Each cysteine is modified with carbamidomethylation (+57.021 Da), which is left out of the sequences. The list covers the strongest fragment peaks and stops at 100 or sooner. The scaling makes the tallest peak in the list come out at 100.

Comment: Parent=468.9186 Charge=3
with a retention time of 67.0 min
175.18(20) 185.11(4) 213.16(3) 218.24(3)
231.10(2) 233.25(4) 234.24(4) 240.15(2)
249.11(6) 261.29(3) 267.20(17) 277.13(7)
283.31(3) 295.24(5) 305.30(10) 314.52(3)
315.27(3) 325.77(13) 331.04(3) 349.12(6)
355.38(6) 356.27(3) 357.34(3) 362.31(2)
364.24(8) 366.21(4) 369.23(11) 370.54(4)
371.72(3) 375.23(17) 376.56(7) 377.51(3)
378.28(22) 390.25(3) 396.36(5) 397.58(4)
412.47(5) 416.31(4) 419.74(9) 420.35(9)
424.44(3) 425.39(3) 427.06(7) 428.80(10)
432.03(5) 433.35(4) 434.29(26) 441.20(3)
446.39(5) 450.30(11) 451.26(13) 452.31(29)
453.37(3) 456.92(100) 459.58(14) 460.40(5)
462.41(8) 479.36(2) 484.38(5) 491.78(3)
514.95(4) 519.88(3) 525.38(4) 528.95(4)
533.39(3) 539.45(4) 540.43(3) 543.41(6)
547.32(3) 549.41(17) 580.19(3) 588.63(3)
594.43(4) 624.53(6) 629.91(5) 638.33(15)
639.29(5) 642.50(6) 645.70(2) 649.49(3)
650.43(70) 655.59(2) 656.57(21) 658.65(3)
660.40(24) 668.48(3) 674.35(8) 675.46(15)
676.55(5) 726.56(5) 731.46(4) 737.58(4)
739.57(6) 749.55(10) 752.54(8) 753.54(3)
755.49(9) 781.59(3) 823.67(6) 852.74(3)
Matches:
  EKGVEIVTEAMAK (prob. 99%)
Mods: none | Elemental formula: C60H105N15O21S | Calculated mass: 1403.7330 Da | Precursor error: +0.7 ppm | Share of listed intensity explained: 28% | Neutral mass: 1403.734 Da | Residues whose order the peaks leave open: E1-E5, A12-K13
Fragment annotation: y3^2 at 175.18, y2 at 218.24, y6^2 at 325.77, y7^2 at 375.23, b7^2 at 378.28, b4-H2O at 396.36, y4 at 420.35, b8^2 at 428.80, b5-H2O at 525.38, b5 at 543.41, y5 at 549.41, y6 at 650.43, b6 at 656.57, y7 at 749.55, b7 at 755.49

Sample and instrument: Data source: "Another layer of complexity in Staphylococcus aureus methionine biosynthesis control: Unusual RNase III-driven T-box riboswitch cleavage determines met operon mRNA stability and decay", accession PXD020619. Species: Staphylococcus aureus subsp. aureus str. Newman. Proteins were digested with trypsin. MS2 fragmentation method: CID. MS2 resolution: low (0.5 m/z tolerance).